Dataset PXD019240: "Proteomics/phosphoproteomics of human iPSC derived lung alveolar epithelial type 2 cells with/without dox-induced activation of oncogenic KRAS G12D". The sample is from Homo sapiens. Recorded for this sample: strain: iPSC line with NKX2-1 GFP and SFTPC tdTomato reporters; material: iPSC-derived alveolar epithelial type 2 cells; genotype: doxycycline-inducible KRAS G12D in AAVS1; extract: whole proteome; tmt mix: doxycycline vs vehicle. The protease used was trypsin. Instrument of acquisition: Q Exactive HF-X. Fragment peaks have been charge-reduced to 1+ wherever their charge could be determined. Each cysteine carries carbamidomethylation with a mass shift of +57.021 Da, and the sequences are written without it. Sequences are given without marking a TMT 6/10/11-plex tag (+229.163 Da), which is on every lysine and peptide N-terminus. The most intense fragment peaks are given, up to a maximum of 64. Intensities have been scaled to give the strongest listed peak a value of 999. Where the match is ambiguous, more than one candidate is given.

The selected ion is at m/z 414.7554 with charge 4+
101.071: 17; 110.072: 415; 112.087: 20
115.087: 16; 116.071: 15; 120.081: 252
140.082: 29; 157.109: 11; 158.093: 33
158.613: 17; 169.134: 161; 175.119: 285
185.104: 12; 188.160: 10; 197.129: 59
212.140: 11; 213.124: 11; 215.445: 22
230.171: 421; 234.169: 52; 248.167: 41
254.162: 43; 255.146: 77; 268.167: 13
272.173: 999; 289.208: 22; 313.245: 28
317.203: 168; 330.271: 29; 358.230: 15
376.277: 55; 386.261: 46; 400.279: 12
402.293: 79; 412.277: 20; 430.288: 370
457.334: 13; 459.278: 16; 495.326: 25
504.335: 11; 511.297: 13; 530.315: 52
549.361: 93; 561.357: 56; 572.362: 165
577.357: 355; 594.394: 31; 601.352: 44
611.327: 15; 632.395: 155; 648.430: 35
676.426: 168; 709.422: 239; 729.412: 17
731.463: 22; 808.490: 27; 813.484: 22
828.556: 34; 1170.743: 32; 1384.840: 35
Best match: SLFVHKVDPR (almost certain)
PTMs: only the fixed ones
Chemical formula: C71[13C]8H128N18[15N]2O18
Monoisotopic mass: 1654.9925 Da
Cleavages seen: 8 of 9
Protein's organism: Homo sapiens
Precursor neutral mass: 1654.992 Da
What each peak is: {"110.072": "imm. H", "112.087": "imm. R-NH3", "120.081": "imm. F", "157.109": "y1-H2O", "158.093": "y1-NH3", "175.119": "y1", "230.171": "cleaved tag", "254.162": "y2-H2O", "255.146": "y2-NH3", "272.173": "y2", "289.208": "a1", "317.203": "b1", "402.293": "a2", "412.277": "b2-H2O", "430.288": "b2", "457.334": "internal-KV", "495.326": "internal-HK", "549.361": "a3", "572.362": "internal-KVD", "577.357": "b3", "594.394": "internal-VHK", "648.430": "a4", "676.426": "b4", "709.422": "internal-HKVD", "813.484": "b5", "1170.743": "b6", "1384.840": "b8"}